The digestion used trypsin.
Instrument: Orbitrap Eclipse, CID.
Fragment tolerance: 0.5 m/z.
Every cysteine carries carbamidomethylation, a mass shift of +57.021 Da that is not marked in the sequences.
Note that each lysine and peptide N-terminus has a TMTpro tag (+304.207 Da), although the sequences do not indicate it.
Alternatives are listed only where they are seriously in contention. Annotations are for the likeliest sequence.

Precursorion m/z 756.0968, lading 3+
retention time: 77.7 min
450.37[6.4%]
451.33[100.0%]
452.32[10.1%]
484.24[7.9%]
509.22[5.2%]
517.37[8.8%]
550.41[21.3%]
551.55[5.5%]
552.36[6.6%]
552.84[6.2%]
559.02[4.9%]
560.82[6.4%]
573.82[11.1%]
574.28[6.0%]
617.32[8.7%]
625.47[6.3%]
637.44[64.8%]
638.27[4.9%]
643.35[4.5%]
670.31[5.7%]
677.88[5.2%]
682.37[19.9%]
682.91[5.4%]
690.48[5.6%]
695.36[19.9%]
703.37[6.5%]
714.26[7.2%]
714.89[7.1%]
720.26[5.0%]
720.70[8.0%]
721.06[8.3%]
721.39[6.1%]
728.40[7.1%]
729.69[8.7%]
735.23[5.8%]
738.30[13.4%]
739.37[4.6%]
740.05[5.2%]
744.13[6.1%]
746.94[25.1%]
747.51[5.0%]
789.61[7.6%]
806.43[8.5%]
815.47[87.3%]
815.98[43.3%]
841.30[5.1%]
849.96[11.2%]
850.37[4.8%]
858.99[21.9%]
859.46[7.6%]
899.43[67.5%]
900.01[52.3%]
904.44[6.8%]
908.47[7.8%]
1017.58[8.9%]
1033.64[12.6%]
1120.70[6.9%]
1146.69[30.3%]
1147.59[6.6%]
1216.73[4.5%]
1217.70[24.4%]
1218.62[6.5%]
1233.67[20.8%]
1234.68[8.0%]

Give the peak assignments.
y1 451.33, b14++ 815.47, b16-H2O++ 899.43, y3 637.44, b9 1146.69, b15++ 858.99, y2 550.41, b10 1233.67, y10++ 682.37, y7 1033.64, b15-H2O++ 849.96, b9++ 573.82, y1 13C 452.32, b8 1017.58, y7++ 517.37, b10++ 617.32, b14-H2O++ 806.43, b10 13C 1234.68, b16++ 908.47, y8 1120.70, b7 904.44, b9 13C 1147.59, y8++ 560.82, y9++ 625.47, b5 690.48, y2 13C 551.55, y3 13C 638.27

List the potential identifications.
ATGGVVDLESPDAISVK
Estimated probability: 0.99

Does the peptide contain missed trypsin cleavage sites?
No missed cleavages.

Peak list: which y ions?
y1, y2, y3, y7, y8, y9 and y10.

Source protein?
Trypsin-like protease (KY5_1984c, A0A291Q5W9), residues 104 to 120.

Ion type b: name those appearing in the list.
b5, b7, b8, b9, b10, b14, b15 and b16.